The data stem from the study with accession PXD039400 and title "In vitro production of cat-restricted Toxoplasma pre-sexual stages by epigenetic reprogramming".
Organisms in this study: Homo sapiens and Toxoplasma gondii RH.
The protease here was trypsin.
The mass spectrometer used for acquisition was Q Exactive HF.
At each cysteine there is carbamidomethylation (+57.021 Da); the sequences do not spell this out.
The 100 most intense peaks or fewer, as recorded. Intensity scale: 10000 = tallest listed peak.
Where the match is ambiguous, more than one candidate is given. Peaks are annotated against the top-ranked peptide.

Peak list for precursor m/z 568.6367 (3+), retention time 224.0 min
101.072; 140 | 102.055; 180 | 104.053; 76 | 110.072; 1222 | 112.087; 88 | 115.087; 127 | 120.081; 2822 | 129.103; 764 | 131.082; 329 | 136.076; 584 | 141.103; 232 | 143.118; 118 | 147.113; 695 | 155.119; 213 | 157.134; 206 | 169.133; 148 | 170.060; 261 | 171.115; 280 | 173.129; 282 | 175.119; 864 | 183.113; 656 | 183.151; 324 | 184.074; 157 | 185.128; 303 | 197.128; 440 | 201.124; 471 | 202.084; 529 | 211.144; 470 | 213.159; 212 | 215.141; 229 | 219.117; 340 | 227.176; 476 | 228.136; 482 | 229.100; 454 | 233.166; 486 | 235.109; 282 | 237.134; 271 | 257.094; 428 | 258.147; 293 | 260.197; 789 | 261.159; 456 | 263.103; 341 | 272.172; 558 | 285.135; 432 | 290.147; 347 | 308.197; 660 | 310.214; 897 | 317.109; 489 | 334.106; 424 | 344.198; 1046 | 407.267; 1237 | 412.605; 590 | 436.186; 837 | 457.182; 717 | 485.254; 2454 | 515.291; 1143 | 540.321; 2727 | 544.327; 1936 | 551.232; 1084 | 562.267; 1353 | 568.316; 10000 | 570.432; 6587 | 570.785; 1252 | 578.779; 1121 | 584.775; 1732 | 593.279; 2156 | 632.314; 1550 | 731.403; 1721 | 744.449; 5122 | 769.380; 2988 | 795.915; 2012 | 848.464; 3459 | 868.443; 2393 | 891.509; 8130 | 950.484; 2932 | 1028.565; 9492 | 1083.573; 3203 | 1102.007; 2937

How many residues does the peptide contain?
It has 14 residues.

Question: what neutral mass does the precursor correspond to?
Taking the proton mass 1.00728 off the m/z and then multiplying by 3 gives 1702.888 Da.

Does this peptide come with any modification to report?
No modifications to list.

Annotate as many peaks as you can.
[(110.072, "imm H"), (120.081, "imm F"), (129.103, "y1-H2O"), (147.113, "y1"), (228.136, "b2"), (260.197, "y2"), (317.109, "internal-NSD"), (407.267, "y3"), (485.254, "internal-HFSL"), (544.327, "y4"), (744.449, "y6"), (795.915, "y13++"), (891.509, "y7"), (1028.565, "y8")]

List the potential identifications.
INSDFVHFSLHFLK (99%)

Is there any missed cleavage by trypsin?
It has none.

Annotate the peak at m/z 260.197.
The peak at m/z 260.197 is the ion y2, which here means the last 2 residues (LK), charge 1+.